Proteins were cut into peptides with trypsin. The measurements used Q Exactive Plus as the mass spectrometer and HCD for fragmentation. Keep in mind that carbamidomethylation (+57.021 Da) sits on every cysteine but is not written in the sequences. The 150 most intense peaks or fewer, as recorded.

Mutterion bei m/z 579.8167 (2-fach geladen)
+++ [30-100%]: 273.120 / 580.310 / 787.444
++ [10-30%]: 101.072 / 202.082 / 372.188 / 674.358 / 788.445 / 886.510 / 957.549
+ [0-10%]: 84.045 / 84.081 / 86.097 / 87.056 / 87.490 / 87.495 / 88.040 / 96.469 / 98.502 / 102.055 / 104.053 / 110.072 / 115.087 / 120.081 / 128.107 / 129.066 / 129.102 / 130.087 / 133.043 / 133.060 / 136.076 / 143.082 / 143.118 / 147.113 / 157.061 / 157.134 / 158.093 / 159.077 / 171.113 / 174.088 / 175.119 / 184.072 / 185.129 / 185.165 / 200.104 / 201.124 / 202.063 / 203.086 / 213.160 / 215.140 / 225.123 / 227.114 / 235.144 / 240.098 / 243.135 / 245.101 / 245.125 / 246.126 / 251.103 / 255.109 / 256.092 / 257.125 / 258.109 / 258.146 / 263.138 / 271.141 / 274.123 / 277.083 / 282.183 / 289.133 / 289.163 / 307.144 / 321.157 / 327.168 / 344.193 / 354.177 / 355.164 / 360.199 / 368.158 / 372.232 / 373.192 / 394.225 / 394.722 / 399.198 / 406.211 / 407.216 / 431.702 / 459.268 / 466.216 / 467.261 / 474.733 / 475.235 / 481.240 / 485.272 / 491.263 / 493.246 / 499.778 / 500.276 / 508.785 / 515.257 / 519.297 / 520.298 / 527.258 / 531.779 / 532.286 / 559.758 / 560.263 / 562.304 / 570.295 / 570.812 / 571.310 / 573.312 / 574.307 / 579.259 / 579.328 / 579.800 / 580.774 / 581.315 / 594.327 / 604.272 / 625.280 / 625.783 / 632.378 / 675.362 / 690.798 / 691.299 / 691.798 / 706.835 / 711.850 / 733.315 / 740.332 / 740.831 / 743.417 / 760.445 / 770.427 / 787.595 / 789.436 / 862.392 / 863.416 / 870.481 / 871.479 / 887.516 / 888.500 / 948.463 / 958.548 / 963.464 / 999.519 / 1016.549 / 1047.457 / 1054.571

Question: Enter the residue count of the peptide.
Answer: Residue count: 11.

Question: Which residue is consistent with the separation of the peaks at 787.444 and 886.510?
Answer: Difference 99.066, in line with valine (V) (residue mass 99.068).

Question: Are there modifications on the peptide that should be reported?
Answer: None to report.

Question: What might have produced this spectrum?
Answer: NSAVITNVANR (confident)

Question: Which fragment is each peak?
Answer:
86.097 → imm(L/I)
87.056 → a1
143.118 → int AV-CO
158.093 → y1-NH3
159.077 → int SA
171.113 → int AV
174.088 → a2
175.119 → y1
184.072 → b2-H2O
185.165 → int VI-CO
202.082 → b2
203.086 → b2 iso1
213.160 → int VI
215.140 → int IT
245.125 → a3
246.126 → a3 iso1
255.109 → b3-H2O
256.092 → b3-NH3
258.146 → int SAV
273.120 → b3
274.123 → b3 iso1
289.163 → y2
344.193 → a4
354.177 → b4-H2O
355.164 → b4-NH3
360.199 → y3
372.188 → b4
373.192 → b4 iso1
394.225 → y7 2+
399.198 → int NVAN
459.268 → y4
467.261 → b5-H2O
485.272 → b5
570.812 → p-H2O 2+
573.312 → y5
674.358 → y6
675.362 → y6 iso1
787.444 → y7
788.445 → y7 iso1
886.510 → y8
887.516 → y8 iso1
957.549 → y9
958.548 → y9 iso1

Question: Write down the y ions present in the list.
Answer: y1, y2, y3, y4, y5, y6, y7, y8 and y9.

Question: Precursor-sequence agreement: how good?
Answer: Error +3.1 ppm vs. calculated m/z 579.8149.

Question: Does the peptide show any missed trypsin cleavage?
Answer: Zero.

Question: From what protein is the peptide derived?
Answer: Srp-6 (WBGene00276226, A0A2A6CR42, Pristionchus pacificus), residues 127 to 137.